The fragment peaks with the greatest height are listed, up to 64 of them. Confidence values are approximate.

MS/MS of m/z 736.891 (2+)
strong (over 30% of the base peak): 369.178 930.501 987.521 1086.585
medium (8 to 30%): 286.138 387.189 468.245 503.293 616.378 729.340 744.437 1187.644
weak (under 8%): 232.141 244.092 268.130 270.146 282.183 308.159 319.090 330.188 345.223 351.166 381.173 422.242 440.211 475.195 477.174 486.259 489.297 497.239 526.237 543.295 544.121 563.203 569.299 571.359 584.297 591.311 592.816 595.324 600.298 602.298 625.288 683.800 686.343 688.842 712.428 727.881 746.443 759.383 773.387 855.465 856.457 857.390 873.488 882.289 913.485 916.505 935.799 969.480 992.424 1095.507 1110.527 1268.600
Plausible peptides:
* (fo)-ASVTVGGEQISAIGR [85%]
Mods: formylation on the N-terminus
Formula: C61H105N19O23
Explained intensity: 79%
Backbone bonds with an ion: 10 of 14
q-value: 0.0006
Organism: Mus musculus
Order taken from the database: A1-V3, S11-A12, G14-R15
Peak labels:
987.521 y(10)
369.178 b(4)-18
1086.585 y(11)
930.501 y(9)
503.293 y(5)
387.189 b(4)
468.245 b(5)-18
1187.644 y(12)
744.437 y(7)
616.378 y(6)
729.340 b(8)
286.138 b(3)
727.881 parent-18(2+)
600.298 b(7)
873.488 y(8)
855.465 y(8)-18
1110.527 b(12)-18
345.223 y(3)
486.259 b(5)
913.485 y(9)-17
232.141 y(2)
857.390 b(9)
268.130 b(3)-18
244.092 int. GGE
856.457 y(8)-17

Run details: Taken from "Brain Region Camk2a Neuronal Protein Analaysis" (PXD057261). Derived from Mus musculus. Sample details: extract: BONCAT-labelled protein enrichment (DBCO beads). Enzyme: trypsin. Measured on timsTOF Pro.